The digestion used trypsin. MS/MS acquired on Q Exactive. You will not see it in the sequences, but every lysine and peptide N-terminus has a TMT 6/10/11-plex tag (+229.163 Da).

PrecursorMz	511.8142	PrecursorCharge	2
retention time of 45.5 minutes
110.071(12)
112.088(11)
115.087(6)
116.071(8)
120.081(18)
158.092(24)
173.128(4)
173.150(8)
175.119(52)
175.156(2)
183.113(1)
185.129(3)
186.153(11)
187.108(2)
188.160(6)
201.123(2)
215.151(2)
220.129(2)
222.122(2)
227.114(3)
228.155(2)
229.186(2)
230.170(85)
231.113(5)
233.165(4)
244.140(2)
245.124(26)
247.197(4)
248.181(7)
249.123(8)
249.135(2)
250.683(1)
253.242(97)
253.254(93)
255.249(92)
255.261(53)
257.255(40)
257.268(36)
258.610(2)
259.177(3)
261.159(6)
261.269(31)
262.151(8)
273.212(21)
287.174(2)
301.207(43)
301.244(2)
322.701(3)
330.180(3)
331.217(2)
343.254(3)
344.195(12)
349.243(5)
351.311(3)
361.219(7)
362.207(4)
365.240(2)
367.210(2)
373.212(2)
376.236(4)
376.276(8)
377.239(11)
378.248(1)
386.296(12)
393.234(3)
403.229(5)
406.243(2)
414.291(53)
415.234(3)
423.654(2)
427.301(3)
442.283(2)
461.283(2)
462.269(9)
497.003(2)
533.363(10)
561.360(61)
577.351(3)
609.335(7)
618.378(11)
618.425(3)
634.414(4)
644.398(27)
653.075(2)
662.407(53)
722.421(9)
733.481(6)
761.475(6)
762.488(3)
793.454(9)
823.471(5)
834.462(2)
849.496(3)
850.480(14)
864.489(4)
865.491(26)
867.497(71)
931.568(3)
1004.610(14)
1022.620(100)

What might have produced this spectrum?
ALFTVSR
Posterior probability: 0.99

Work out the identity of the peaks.
112.088 is R-NH3 immonium; 120.081 is F immonium; 158.092 is y1-NH3; 175.119 is y1; 230.170 is whole tag; 244.140 is y2-H2O; 245.124 is y2-NH3; 262.151 is y2; 273.212 is a1; 301.207 is b1; 344.195 is y3-NH3; 361.219 is y3; 362.207 is int(LFT); 386.296 is a2; 414.291 is b2; 462.269 is y4; 533.363 is a3; 561.360 is b3; 609.335 is y5; 634.414 is a4; 644.398 is b4-H2O; 662.407 is b4; 722.421 is y6; 733.481 is a5; 761.475 is b5; 1022.620 is precursor

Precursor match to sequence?
The theoretical value, m/z 511.8134, yields a relative error of +1.5 ppm.